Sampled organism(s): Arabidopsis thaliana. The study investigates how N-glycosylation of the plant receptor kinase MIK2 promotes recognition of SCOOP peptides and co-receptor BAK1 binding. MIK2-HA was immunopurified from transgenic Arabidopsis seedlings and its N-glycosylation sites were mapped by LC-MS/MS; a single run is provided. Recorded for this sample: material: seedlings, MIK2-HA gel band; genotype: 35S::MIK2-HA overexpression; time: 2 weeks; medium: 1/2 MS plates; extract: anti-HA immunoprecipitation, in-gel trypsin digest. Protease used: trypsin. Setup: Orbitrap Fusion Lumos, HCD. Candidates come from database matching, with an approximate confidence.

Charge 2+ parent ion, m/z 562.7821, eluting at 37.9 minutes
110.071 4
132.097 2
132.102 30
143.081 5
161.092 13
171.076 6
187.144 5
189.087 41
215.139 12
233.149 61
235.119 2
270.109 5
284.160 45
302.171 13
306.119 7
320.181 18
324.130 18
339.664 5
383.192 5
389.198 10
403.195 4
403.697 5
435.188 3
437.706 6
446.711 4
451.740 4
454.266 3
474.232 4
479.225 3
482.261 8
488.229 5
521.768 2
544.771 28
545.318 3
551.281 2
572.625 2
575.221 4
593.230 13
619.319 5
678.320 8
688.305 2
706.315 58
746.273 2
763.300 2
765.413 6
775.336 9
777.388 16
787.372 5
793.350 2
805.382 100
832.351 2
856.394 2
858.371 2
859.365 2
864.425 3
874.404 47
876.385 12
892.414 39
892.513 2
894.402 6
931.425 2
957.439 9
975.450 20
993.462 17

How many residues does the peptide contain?
11 amino acid residues.

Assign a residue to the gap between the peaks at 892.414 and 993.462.
Peak-to-peak difference 101.048; matches threonine (T), residue mass 101.048.

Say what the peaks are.
132.102 [y1 +L], 233.149 [y2 +T], 320.181 [y3 +S], 324.130 [b3 +GEH], 593.230 [b6 +PGD], 706.315 [b7 +L], 805.382 [b8 +V], 403.195 [b8²⁺], 892.414 [b9 +S], 446.711 [b9²⁺], 993.462 [b10 +T], 215.139 [y2-H2O], 302.171 [y3-H2O], 306.119 [b3-H2O], 575.221 [b6-H2O], 688.305 [b7-H2O], 787.372 [b8-H2O], 874.404 [b9-H2O], 437.706 [b9-H2O²⁺], 975.450 [b10-H2O], 488.229 [b10-H2O²⁺], 678.320 [a7], 777.388 [a8], 864.425 [a9], 161.092 [internal-ST-CO], 171.076 [internal-ST-H2O], 189.087 [internal-ST], 235.119 [internal-HP], 270.109 [internal-PGD], 383.192 [internal-PGDL], 482.261 [internal-PGDLV], 110.071 [Imm-H]

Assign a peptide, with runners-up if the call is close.
GEHPGDLVSTL (99%)

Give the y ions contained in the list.
y1, y2 and y3.

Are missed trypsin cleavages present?
The peptide contains none.

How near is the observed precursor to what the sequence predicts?
The error is -1.2 ppm, given a calculated m/z of 562.7828.